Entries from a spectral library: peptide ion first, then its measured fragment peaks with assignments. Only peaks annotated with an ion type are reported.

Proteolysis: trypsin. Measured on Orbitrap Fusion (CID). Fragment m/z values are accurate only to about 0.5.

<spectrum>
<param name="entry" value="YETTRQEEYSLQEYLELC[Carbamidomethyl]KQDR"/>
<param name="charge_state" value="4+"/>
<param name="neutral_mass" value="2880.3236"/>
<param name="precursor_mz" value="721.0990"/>
<masses>265.11 293.10 677.48 706.48 741.56 798.07 841.69 864.22 923.25 1037.48</masses>
<heights>5 6 22 8 21 12 19 100 18 3</heights>
<ion>"a2" "b2" "y10++" "y5" "y11++" "y12++" "y13++" "y20+++" "y14++" "b8"</ion>
</spectrum>
Conf.: 99%

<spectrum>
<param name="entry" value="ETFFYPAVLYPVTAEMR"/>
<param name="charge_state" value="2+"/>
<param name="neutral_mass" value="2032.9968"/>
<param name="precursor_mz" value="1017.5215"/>
<masses>360.26 378.19 497.29 507.30 525.32 607.41 660.43 670.39 671.42 673.87 688.38 803.50 804.49 838.48 856.44 937.53 955.53 956.55 966.61 967.57 1050.55 1068.64 1079.69 1080.63 1178.69 1179.68 1213.66 1231.66 1232.63 1233.67 1249.73 1250.75 1346.86 1347.70 1509.83 1510.83</masses>
<heights>4 3 3 7 4 3 8 18 9 4 16 54 23 4 2 9 14 11 52 32 8 13 47 32 10 6 4 10 10 3 4 3 100 99 8 10</heights>
<ion>"b3-H2O" "b3" "a4" "b4-H2O" "b4" "y5" "a5" "b5-H2O" "b5-H2O 13C" "y12++" "b5" "y7" "y7 13C" "b7-H2O" "b7" "b8-H2O" "b8" "b8 13C" "y8" "y8 13C" "b9-H2O" "b9" "y9" "y9 13C" "y10" "y10 13C" "b10-H2O" "b10" "y11-NH3" "y11-NH3 13C" "y11" "y11 13C" "y12" "y12 13C" "y13" "b13-H2O"</ion>
</spectrum>
Conf.: 99%

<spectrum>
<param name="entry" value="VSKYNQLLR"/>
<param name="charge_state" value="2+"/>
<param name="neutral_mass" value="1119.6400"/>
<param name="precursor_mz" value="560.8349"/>
<masses>175.04 288.24 315.21 401.30 402.24 467.95 478.23 479.33 502.40 511.48 529.34 530.33 552.05 592.39 643.47 644.38 702.29 806.50 807.50 934.60 935.45 946.54</masses>
<heights>5 5 7 10 3 96 20 3 8 87 13 4 64 4 45 14 3 100 40 12 3 5</heights>
<ion>"y1" "y2" "b3" "y3" "y3 13C" "y7++" "b4" "b4 13C" "y8-H2O++" "y8++" "y4" "y4 13C" "prec-H2O++" "b5" "y5" "y5 13C" "b6-H2O" "y6" "y6 13C" "y7" "y7 13C" "b8"</ion>
</spectrum>
Conf.: 99%